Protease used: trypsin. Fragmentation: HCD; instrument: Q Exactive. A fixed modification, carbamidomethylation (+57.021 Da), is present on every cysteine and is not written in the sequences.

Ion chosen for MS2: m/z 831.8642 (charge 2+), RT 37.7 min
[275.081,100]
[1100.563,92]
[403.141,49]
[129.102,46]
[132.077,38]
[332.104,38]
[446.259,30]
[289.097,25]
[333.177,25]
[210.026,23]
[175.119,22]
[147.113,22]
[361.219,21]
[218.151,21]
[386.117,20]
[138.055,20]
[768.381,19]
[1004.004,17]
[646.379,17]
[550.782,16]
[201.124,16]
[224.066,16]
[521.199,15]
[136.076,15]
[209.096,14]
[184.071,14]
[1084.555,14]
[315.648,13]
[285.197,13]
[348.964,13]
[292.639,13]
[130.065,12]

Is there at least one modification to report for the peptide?
No modification to report.

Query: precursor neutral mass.
M = (m/z − 1.00728) × 2 = 1661.714 Da.

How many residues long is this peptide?
The peptide is 16 residues long.

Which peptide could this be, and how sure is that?
#1 NCGACPGDNATVLDAK (prob. 99%)

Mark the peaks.
129.10 [y1-H2O], 147.11 [y1], 201.12 [y2-NH3], 218.15 [y2], 275.08 [b2], 289.10 [int CGA], 332.10 [b3], 333.18 [y3], 386.12 [b4-NH3], 403.14 [b4], 446.26 [y4], 550.78 [y11++], 646.38 [y6], 1100.56 [y11]

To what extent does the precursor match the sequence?
m/z calculated: 831.8642. Resulting error: +0.1 ppm.

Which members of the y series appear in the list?
y1, y2, y3, y4, y6 and y11.

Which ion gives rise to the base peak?
The peak at m/z 275.081 is assigned to b2, which represents the first 2 residues (NC), charge 1+.

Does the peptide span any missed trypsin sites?
No, none.